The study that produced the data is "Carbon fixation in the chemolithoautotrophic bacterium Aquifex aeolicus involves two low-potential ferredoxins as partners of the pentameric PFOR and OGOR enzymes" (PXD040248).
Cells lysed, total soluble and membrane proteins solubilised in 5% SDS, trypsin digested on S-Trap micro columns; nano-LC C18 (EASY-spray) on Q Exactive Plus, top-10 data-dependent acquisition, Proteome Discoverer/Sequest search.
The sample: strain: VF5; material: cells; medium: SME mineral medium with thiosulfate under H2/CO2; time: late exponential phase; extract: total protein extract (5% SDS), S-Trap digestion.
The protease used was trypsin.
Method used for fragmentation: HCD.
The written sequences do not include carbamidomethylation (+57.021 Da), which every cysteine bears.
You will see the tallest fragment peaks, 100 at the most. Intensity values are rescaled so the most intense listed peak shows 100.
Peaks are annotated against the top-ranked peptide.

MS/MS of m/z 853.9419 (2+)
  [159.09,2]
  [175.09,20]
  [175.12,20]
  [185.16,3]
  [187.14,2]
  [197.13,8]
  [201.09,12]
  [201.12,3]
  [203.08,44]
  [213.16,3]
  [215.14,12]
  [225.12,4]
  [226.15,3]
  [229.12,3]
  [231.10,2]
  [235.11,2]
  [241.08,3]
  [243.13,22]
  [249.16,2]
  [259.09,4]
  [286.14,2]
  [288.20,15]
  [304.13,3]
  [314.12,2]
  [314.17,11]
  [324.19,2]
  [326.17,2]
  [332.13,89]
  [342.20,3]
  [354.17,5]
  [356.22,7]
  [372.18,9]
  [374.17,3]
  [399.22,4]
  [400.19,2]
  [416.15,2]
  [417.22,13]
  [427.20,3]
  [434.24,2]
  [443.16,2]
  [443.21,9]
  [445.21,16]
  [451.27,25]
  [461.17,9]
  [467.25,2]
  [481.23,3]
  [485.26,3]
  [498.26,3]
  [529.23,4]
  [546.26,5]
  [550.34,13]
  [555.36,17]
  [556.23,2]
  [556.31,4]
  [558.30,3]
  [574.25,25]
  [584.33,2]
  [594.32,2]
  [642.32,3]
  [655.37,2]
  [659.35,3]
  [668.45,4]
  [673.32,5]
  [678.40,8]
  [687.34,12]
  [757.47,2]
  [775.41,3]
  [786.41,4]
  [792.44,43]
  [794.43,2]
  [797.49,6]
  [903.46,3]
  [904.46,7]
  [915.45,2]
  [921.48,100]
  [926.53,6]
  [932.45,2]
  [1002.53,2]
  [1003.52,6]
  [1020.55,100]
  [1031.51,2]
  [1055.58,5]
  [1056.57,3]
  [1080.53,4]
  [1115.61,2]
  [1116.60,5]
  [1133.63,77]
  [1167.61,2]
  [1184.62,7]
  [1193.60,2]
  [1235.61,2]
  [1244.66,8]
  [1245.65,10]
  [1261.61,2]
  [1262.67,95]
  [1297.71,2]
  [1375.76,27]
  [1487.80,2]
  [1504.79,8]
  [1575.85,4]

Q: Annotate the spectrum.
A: {"y1 +R": 175.12, "y2 +L": 288.20, "y3 +Y": 451.27, "y4 +V": 550.34, "y5 +Q": 678.40, "y6 +N": 792.44, "y7 +E": 921.48, "y8 +V": 1020.55, "y9 +L": 1133.63, "y10 +E": 1262.67, "y11 +I": 1375.76, "y12 +E": 1504.79, "b2 +MA": 203.08, "b3 +E": 332.13, "b4 +I": 445.21, "b5 +E": 574.25, "b6 +L": 687.34, "b7 +V": 786.41, "b8 +E": 915.45, "y3-NH3": 434.24, "y6-NH3": 775.41, "y7-H2O": 903.46, "y7-NH3": 904.46, "y8-H2O": 1002.53, "y8-NH3": 1003.52, "y9-H2O": 1115.61, "y9-NH3": 1116.60, "y10-H2O": 1244.66, "y10-NH3": 1245.65, "b3-H2O": 314.12, "b4-H2O": 427.20, "a2": 175.09, "a3": 304.13, "a4": 417.22, "a5": 546.26, "a6": 659.35, "int LV-CO": 185.16, "int AE": 201.09, "int VE-CO": 201.12, "int LV": 213.16, "int EI-CO": 215.14, "int EI-H2O": 225.12, "int VE": 229.12, "int EI": 243.13, "int AEI": 314.17, "int ELV-H2O": 324.19, "int ELV": 342.20, "int EIE-H2O": 354.17, "int IEL": 356.22, "int EIE": 372.18, "int AEIE": 443.21, "int EIEL": 485.26}

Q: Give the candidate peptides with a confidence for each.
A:
1) MAEIELVENQVYLR [0.99]